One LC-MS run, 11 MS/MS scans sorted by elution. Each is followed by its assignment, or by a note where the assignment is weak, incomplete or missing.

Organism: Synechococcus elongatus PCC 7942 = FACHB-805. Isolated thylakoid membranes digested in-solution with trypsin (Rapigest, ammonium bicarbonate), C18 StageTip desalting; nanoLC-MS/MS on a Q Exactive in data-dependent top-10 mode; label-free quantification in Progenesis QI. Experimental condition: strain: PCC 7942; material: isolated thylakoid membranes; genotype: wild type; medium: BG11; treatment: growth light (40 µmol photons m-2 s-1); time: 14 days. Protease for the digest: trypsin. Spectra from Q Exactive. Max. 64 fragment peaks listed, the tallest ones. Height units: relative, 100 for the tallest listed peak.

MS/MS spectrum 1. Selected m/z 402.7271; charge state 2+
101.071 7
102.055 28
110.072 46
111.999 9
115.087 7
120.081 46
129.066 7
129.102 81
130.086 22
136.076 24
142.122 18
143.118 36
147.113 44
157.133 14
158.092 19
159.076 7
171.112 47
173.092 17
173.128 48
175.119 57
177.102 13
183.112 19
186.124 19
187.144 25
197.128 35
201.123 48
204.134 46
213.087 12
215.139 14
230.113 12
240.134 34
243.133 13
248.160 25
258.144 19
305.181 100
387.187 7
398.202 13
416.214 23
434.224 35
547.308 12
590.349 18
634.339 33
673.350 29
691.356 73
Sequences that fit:
1. LGSLETGK (99%)
Molecular formula: C34H61N9O13
Neutral mass: 803.440 Da
Cleavage: one end was not made by the enzyme
Peaks accounted for: 102.06 -> imm(E), 129.10 -> y1-H2O, 130.09 -> y1-NH3, 143.12 -> a2, 147.11 -> y1, 159.08 -> internal-TG, 171.11 -> b2, 173.13 -> internal-SL-CO, 183.11 -> internal-SL-H2O, 186.12 -> y2-H2O, 201.12 -> internal-SL, 204.13 -> y2, 215.14 -> internal-LE-CO, 240.13 -> b3-H2O, 243.13 -> internal-LE, 258.14 -> b3, 305.18 -> y3, 387.19 -> internal-GSLE, 416.21 -> y4-H2O, 434.22 -> y4, 547.31 -> y5, 634.34 -> y6, 673.35 -> y7-H2O, 691.36 -> y7

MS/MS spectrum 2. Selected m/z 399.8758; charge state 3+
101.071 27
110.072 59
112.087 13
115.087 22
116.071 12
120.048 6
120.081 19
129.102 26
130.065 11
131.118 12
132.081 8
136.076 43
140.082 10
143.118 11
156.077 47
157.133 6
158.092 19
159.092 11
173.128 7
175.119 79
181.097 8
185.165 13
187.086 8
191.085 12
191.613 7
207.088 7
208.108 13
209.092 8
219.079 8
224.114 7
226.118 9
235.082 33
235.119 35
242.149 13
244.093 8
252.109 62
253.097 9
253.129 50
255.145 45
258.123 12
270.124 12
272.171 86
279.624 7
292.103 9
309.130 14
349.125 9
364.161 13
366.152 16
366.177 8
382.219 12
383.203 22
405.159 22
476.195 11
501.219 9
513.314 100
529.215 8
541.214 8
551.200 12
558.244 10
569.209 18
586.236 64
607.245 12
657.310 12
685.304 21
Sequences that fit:
1. NHGGYGVIQPR (99%)
Molecular formula: C52H80N18O15
Neutral mass: 1196.606 Da
Peaks accounted for: 101.07 -> imm(Q), 110.07 -> imm(H), 112.09 -> imm(R-NH3), 136.08 -> imm(Y), 158.09 -> y1-NH3, 175.12 -> y1, 224.11 -> a2, 226.12 -> internal-QP, 235.08 -> b2-NH3, 242.15 -> internal-IQ, 252.11 -> b2, 255.15 -> y2-NH3, 272.17 -> y2, 292.10 -> b3-NH3, 309.13 -> b3, 349.13 -> b4-NH3, 366.15 -> b4, 382.22 -> y3-H2O, 383.20 -> y3-NH3, 501.22 -> a5, 513.31 -> y4, 529.22 -> b5, 558.24 -> a6, 569.21 -> b6-NH3, 586.24 -> b6, 657.31 -> a7, 685.30 -> b7

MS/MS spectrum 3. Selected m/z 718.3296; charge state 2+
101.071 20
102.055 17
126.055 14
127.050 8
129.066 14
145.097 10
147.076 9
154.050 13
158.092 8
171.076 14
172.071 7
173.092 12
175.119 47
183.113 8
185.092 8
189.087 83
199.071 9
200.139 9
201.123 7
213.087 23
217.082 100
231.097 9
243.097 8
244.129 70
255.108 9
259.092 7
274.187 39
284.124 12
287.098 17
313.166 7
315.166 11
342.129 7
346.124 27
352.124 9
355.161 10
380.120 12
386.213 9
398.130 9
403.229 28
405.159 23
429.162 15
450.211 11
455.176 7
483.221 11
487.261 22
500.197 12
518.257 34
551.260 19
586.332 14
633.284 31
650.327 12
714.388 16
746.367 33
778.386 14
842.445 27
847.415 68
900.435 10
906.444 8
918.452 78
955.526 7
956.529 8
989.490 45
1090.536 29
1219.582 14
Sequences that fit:
1. SEETAATIDDEVR (99%)
Molecular formula: C57H94N16O27
Neutral mass: 1434.645 Da
Cleavage: one end was not made by the enzyme
Peaks accounted for: 102.06 -> imm(E), 145.10 -> internal-TA-CO, 158.09 -> y1-NH3, 173.09 -> internal-TA, 175.12 -> y1, 189.09 -> a2, 199.07 -> b2-H2O, 213.09 -> internal-ET-H2O, 217.08 -> b2, 231.10 -> internal-ET, 244.13 -> internal-TAA, 259.09 -> internal-EE, 274.19 -> y2, 346.12 -> b3, 403.23 -> y3, 429.16 -> b4-H2O, 500.20 -> b5-H2O, 518.26 -> y4, 633.28 -> y5, 746.37 -> y6, 847.42 -> y7, 900.44 -> y8-H2O, 918.45 -> y8, 989.49 -> y9, 1090.54 -> y10, 1219.58 -> y11

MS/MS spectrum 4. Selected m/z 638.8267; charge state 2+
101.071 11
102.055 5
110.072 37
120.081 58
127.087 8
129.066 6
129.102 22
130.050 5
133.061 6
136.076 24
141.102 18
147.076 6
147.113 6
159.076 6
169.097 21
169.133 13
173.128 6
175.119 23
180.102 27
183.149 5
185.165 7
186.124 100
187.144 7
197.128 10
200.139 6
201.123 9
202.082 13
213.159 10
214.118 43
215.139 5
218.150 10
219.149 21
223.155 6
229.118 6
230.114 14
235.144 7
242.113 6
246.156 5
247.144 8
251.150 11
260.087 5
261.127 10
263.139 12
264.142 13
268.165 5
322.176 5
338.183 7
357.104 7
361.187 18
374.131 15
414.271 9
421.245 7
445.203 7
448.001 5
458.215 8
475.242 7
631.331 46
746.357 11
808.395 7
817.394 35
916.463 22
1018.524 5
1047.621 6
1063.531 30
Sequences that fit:
1. NVFVADGVHYR (99%)
Molecular formula: C58H85N17O16
Neutral mass: 1275.639 Da
Cleavage: one end was not made by the enzyme
Peaks accounted for: 110.07 -> imm(H), 120.08 -> imm(F), 136.08 -> imm(Y), 175.12 -> y1, 186.12 -> a2, 214.12 -> b2, 219.15 -> internal-VF-CO, 247.14 -> internal-VF, 338.18 -> y2, 361.19 -> b3, 458.22 -> y3-NH3, 475.24 -> y3, 631.33 -> y5, 746.36 -> y6, 817.39 -> y7, 916.46 -> y8, 1063.53 -> y9

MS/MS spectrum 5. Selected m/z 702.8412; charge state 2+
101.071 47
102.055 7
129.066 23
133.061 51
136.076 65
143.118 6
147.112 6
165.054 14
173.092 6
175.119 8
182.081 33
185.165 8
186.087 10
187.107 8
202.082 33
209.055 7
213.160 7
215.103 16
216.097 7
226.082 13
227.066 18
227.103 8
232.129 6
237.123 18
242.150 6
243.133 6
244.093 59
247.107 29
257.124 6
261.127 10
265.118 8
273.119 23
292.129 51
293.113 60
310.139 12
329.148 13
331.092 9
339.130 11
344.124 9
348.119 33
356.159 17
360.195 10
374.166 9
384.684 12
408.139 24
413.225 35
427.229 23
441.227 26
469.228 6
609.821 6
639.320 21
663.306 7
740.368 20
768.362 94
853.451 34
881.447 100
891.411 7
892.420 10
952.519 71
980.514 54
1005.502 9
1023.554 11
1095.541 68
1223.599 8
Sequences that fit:
1. AGQRPEELVDQY (99%)
Molecular formula: C60H93N17O22
Neutral mass: 1403.668 Da
Cleavage: one end was not made by the enzyme
Peaks accounted for: 101.07 -> a2, 102.06 -> imm(E), 129.07 -> b2, 136.08 -> imm(Y), 182.08 -> y1, 185.17 -> internal-LV-CO, 186.09 -> internal-GQ, 187.11 -> internal-VD-CO, 213.16 -> internal-LV, 215.10 -> internal-VD, 216.10 -> internal-DQ-CO, 227.10 -> internal-PE, 243.13 -> internal-EL, 244.09 -> internal-DQ, 257.12 -> b3, 292.13 -> y2-H2O, 293.11 -> y2-NH3, 310.14 -> y2, 384.68 -> b7^2, 408.14 -> y3-NH3, 413.23 -> b4, 441.23 -> b8^2, 469.23 -> internal-PEEL, 639.32 -> b6, 740.37 -> a7, 768.36 -> b7, 853.45 -> a8, 881.45 -> b8, 952.52 -> a9, 980.51 -> b9, 1095.54 -> b10, 1223.60 -> b11

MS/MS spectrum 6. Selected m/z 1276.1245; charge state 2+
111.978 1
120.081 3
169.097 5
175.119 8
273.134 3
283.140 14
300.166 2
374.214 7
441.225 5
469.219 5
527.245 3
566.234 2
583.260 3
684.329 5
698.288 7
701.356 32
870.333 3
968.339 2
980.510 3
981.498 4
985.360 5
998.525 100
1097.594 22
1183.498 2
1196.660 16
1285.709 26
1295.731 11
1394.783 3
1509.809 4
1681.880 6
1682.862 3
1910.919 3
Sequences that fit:
1. ATPANWNDGDDVVVVPSIPTEQAR (90%)
Molecular formula: C110H171N31O39
Neutral mass: 2550.234 Da
Cleavage: one end was not made by the enzyme
Peaks accounted for: 169.10 -> internal-PA, 175.12 -> y1, 283.14 -> internal-PAN, 374.21 -> y3, 469.22 -> internal-PANW, 527.25 -> internal-PTEQA, 583.26 -> internal-PANWN, 684.33 -> y6-NH3, 698.29 -> internal-PANWND, 701.36 -> y6, 980.51 -> y9-H2O, 981.50 -> y9-NH3, 998.53 -> y9, 1097.59 -> y10, 1196.66 -> y11, 1295.73 -> y12, 1681.88 -> y16

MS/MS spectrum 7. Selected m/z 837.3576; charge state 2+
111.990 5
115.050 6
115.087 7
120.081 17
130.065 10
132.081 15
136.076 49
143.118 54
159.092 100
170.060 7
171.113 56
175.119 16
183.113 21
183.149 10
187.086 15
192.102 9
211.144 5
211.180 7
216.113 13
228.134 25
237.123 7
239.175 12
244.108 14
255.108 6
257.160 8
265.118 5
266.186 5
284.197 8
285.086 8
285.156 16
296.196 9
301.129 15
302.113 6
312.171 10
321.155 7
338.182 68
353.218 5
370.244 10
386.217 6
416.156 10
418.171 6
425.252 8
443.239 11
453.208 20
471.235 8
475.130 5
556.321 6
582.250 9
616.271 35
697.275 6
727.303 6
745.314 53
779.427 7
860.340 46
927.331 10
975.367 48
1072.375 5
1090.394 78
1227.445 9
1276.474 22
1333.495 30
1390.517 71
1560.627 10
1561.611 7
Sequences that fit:
1. LGLGGWDDDEYDRY (99%)
Molecular formula: C74H100N18O27
Neutral mass: 1672.701 Da
Cleavage: one end was not made by the enzyme
Peaks accounted for: 115.05 -> internal-GG, 136.08 -> imm(Y), 143.12 -> a2, 159.09 -> imm(W), 171.11 -> b2, 216.11 -> internal-GW-CO, 228.13 -> internal-GLG, 244.11 -> internal-GW, 266.19 -> b3-H2O, 284.20 -> b3, 285.16 -> internal-GLGG, 301.13 -> internal-GGW, 302.11 -> internal-WD, 321.16 -> y2-NH3, 338.18 -> y2, 416.16 -> internal-GGWD, 453.21 -> y3, 475.13 -> internal-DDDE, 616.27 -> y4, 727.30 -> y5-H2O, 745.31 -> y5, 860.34 -> y6, 975.37 -> y7, 1072.38 -> y8-H2O, 1090.39 -> y8, 1276.47 -> y9, 1333.50 -> y10, 1390.52 -> y11, 1560.63 -> y13

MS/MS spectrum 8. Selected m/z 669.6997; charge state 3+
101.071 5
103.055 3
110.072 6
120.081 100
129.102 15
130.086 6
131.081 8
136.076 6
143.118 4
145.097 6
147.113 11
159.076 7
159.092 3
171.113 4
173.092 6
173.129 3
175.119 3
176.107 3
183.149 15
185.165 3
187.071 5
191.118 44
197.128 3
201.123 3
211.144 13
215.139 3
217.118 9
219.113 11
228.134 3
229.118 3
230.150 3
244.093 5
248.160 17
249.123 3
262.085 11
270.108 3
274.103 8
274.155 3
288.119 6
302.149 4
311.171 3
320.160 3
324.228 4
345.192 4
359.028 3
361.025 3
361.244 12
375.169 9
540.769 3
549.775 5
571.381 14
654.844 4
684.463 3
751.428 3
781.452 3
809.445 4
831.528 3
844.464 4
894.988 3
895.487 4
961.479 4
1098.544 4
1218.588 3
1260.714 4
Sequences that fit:
1. M(+15.99)NLLPLPIHSGQAWLGSR picked at isotope +1 (55%)
2. something unlisted (45%)
Neutral mass: 2006.077 Da (M+1 peak)
Peaks accounted for: 101.07 -> imm(Q), 110.07 -> imm(H), 159.09 -> imm(W), 175.12 -> y1, 262.09 -> b2, 302.15 -> y3-NH3, 311.17 -> b3-CH4SO, 345.19 -> y6^2, 375.17 -> b3, 540.77 -> y10-H2O^2, 549.78 -> y10^2, 654.84 -> y12^2, 961.48 -> y9, 1098.54 -> y10

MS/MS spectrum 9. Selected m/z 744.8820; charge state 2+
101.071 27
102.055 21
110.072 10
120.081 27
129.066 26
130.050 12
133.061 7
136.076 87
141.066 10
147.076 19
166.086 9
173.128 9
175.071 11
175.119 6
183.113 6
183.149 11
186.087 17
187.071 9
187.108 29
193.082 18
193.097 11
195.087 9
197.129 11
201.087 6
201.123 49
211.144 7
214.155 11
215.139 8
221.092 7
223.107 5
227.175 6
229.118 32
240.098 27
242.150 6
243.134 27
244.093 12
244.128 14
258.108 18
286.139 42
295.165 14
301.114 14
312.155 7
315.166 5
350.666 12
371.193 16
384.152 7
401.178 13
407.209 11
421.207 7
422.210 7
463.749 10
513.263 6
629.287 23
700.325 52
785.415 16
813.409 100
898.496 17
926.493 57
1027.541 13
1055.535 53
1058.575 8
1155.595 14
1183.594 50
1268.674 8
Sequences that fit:
1. REDVEALLEQISS (99%)
Molecular formula: C62H105N17O25
Neutral mass: 1487.749 Da
Cleavage: one end was not made by the enzyme
Peaks accounted for: 101.07 -> imm(Q), 102.06 -> imm(E), 175.07 -> y2-H2O, 193.08 -> y2, 350.67 -> b6^2, 371.19 -> internal-LEQ, 384.15 -> b3-NH3, 401.18 -> b3, 407.21 -> b7^2, 463.75 -> b8^2, 629.29 -> b5, 700.33 -> b6, 785.42 -> a7, 813.41 -> b7, 898.50 -> a8, 926.49 -> b8, 1027.54 -> a9, 1055.54 -> b9, 1155.60 -> a10, 1183.59 -> b10

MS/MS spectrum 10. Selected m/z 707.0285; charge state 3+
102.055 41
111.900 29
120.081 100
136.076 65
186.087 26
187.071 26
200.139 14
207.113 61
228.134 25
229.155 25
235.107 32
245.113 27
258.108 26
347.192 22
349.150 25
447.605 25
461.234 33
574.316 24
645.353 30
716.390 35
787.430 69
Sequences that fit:
1. SFNINADTVAGEIAAALNAEK (90%)
Molecular formula: C91H147N25O33
Neutral mass: 2118.064 Da
Cleavage: one end was not made by the enzyme
Peaks accounted for: 102.06 -> imm(E), 120.08 -> imm(F), 186.09 -> internal-NA, 187.07 -> internal-AD, 200.14 -> internal-NI-CO, 207.11 -> a2, 228.13 -> internal-NI, 235.11 -> b2, 258.11 -> internal-AGE, 347.19 -> y3, 349.15 -> b3, 461.23 -> y4, 574.32 -> y5, 645.35 -> y6, 716.39 -> y7, 787.43 -> y8

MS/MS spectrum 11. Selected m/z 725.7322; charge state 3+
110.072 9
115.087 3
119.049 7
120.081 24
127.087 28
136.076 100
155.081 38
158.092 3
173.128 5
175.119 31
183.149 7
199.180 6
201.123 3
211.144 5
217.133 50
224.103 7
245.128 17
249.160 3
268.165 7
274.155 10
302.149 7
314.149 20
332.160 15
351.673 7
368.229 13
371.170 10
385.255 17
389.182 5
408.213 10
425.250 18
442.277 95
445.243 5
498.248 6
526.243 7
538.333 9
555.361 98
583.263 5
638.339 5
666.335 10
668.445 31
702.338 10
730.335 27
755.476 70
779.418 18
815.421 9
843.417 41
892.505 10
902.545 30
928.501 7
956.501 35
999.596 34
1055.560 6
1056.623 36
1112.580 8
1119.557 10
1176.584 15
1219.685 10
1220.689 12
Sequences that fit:
1. IGM(+15.99)AHGFLLYGPFSILGPLR (99%)
Molecular formula: C104H159N25O24S
Neutral mass: 2174.175 Da
Cleavage: one end was not made by the enzyme
Peaks accounted for: 110.07 -> imm(H), 120.08 -> imm(F), 127.09 -> internal-GP-CO, 136.08 -> imm(Y), 155.08 -> internal-GP, 158.09 -> y1-NH3, 173.13 -> internal-SI-CO, 175.12 -> y1, 183.15 -> internal-PL-CO, 201.12 -> internal-SI, 211.14 -> internal-PL, 217.13 -> internal-PF-CO, 245.13 -> internal-PF, 268.17 -> internal-LGP, 302.15 -> internal-GPF, 314.15 -> internal-PFS-H2O, 332.16 -> internal-PFS, 368.23 -> y3-NH3, 371.17 -> b4-H2O, 385.26 -> y3, 389.18 -> b4, 425.25 -> y4-NH3, 442.28 -> y4, 445.24 -> internal-PFSI, 498.25 -> a5, 526.24 -> b5, 538.33 -> y5-NH3, 555.36 -> y5, 583.26 -> b6, 666.34 -> b7-CH4SO, 668.45 -> y6, 702.34 -> a7, 730.34 -> b7, 755.48 -> y7, 779.42 -> b8-CH4SO, 815.42 -> a8, 843.42 -> b8, 892.51 -> b9-CH4SO, 902.55 -> y8, 928.50 -> a9, 956.50 -> b9, 999.60 -> y9, 1055.56 -> b10-CH4SO, 1056.62 -> y10, 1112.58 -> b11-CH4SO, 1119.56 -> b10, 1176.58 -> b11, 1219.69 -> y11, 1220.69 -> y11 13C